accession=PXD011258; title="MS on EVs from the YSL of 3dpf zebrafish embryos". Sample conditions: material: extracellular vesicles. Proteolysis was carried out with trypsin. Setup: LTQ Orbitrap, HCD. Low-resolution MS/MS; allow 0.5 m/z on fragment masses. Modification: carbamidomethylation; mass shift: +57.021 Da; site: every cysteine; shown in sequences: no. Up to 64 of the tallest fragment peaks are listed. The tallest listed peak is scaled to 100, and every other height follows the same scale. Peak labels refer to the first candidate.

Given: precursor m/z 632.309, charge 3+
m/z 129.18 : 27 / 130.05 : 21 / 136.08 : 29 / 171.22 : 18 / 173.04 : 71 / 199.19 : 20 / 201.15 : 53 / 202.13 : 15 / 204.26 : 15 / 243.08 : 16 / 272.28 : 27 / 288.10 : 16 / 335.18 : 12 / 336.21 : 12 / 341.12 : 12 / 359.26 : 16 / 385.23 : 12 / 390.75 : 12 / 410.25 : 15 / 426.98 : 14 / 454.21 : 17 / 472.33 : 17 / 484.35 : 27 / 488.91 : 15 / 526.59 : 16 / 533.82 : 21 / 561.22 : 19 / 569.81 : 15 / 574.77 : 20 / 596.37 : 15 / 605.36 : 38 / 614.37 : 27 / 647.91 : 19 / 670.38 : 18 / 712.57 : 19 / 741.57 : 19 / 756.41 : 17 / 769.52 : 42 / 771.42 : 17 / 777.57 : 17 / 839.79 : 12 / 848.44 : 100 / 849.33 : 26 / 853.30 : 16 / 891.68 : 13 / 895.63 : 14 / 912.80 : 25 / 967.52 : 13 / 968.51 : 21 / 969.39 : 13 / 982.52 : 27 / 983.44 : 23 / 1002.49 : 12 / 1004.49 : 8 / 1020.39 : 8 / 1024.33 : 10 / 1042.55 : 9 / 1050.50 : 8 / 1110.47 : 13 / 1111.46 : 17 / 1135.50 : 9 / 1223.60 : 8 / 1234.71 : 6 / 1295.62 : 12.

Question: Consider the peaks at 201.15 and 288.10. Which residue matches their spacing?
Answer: Gap 86.95: serine (S), residue mass 87.03.

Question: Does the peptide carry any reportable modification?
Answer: No.

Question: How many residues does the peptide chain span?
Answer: Its length is 17 residues.

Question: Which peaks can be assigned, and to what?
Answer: 129.18 y1-H2O; 136.08 imm Y; 173.04 a2; 201.15 b2; 204.26 y2; 288.10 b3; 335.18 y3; 341.12 b4-H2O; 359.26 b4; 454.21 b5-H2O; 472.33 b5; 561.22 y5; 647.91 y11²⁺; 712.57 y12²⁺; 853.30 y7; 912.80 y16²⁺; 982.52 y8; 1042.55 b10; 1110.47 y9; 1223.60 y10

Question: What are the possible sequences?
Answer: AESAIEALKEYEPEMGK
Match probability: 99%

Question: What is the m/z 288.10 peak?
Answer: m/z 288.10 is b3: the first 3 residues (AES), charge 1+.

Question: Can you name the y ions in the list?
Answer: y2, y3, y5, y7, y8, y9, y10, y11, y12 and y16.